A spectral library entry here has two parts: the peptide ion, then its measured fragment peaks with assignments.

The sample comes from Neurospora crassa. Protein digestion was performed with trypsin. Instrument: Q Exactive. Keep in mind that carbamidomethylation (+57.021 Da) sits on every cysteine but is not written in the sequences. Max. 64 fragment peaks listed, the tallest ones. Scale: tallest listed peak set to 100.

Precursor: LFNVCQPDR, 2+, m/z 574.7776
(101.0720 16) [imm. Q]
(102.0560 10)
(110.0720 43)
(112.0880 7) [imm. R-NH3]
(115.0870 12)
(116.0710 10)
(120.0810 100) [imm. F]
(129.1030 41)
(130.0870 13)
(136.0760 37)
(141.1030 23)
(143.1180 11)
(147.1130 24)
(157.1340 12)
(158.0930 11) [y1-NH3]
(159.0770 11)
(169.0970 23)
(171.1130 9)
(173.1290 7)
(175.1190 55) [y1]
(185.1290 13)
(185.1650 10)
(186.1240 13)
(187.1450 56)
(189.0870 7)
(201.1240 12)
(215.1400 38)
(217.0830 7)
(218.1510 12)
(223.1560 19)
(226.1190 15)
(229.1180 10)
(233.1660 59) [a2]
(250.1180 11)
(251.1510 13)
(258.1460 11)
(261.1600 18) [b2]
(262.1190 8)
(294.6590 8)
(305.1820 9)
(316.1140 10)
(328.2260 9)
(329.1830 9)
(358.1630 7)
(370.1730 9) [y3-NH3]
(375.2030 8) [b3]
(387.1980 14) [y3]
(415.1650 7)
(445.2510 15)
(506.2730 7)
(558.3410 9)
(588.3120 40)
(675.2880 34) [y5]
(710.3110 15)
(734.3600 8)
(744.3990 15)
(751.3730 16)
(774.3590 11) [y6]
(815.4360 11)
(818.4100 8)
(822.4120 21)
(888.4010 31) [y7]
(912.4910 13)
(935.4990 24)
Confidence in the match: 0.99

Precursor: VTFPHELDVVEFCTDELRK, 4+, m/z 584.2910
(101.0710 6)
(102.0560 10) [imm. E]
(104.0530 7)
(104.1080 9)
(110.0720 23) [imm. H]
(120.0810 100) [imm. F]
(128.1070 12)
(129.1030 28) [y1-H2O]
(130.0870 10) [y1-NH3]
(133.0430 10) [imm. C(cam)]
(136.0760 26)
(147.1130 13) [y1]
(157.0970 8)
(157.1340 5)
(158.0930 8)
(159.0920 11)
(173.1290 15) [a2]
(175.1200 15)
(184.0740 24)
(185.1650 5)
(186.0880 6)
(187.0870 4)
(199.1810 9)
(201.1240 13) [b2]
(211.1440 4)
(215.1390 4)
(219.1500 7)
(221.1290 11)
(226.1190 5)
(227.1760 4)
(229.1190 4)
(234.1240 4)
(235.1210 11)
(240.1340 4)
(244.1660 4)
(246.1250 6)
(249.1230 7)
(262.1180 9)
(267.1090 5)
(267.1490 4)
(288.2030 5)
(364.1630 5) [internal PHE]
(520.2880 10)
(534.3030 5)
(539.3350 7)
(545.3420 8) [y4]
(566.3080 5)
(592.2710 9) [internal PHELD]
(594.2850 5)
(660.3640 6) [y5]
(662.3650 4)
(691.3320 7)
(727.9300 19)
(745.4510 6)
(761.4150 13) [y6]
(784.4690 14)
(793.3630 4)
(809.4370 9)
(844.5020 4)
(921.4470 18) [y7]
(939.4540 6) [b8]
(1068.5120 11) [y8]
(1069.4990 5)
(1197.5570 7) [y9]
Confidence in the match: 0.99